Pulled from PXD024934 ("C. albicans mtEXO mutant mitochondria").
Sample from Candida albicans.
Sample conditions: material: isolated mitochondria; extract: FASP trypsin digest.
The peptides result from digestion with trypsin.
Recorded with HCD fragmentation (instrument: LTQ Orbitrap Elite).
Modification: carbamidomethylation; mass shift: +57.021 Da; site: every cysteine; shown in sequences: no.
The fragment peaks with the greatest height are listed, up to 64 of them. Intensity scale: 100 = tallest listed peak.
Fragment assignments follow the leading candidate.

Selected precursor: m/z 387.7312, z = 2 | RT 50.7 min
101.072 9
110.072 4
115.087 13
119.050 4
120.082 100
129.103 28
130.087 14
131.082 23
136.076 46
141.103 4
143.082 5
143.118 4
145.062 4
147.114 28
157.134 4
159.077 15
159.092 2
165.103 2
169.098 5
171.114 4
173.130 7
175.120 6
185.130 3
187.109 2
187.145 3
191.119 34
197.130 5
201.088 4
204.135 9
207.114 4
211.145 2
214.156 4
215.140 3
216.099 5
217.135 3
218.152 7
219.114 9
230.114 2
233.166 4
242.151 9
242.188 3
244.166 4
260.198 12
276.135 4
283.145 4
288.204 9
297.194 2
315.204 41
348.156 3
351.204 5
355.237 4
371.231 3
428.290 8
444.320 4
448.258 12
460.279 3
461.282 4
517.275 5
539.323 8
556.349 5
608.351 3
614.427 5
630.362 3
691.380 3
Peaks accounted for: 147.114 -> y1 +K, 218.152 -> y2 +A, 315.204 -> y3 +P, 428.290 -> y4 +L, 556.349 -> y5 +Q, 219.114 -> b2 +AF, 129.103 -> y1-H2O, 130.087 -> y1-NH3, 297.194 -> y3-H2O, 539.323 -> y5-NH3, 191.119 -> a2, 141.103 -> internal PA-CO, 169.098 -> internal PA, 211.145 -> internal LP, 214.156 -> internal QL-CO, 242.151 -> internal QL, 276.135 -> internal FQ, 101.072 -> immonium Q, 120.082 -> immonium F
Hits:
  AFQLPAK, near certain
PTMs: none
Monoisotopic mass: 773.4436 Da
Matched intensity: 53%
Precursor neutral mass: 773.448 Da
Stretches of unproven order: A1-F2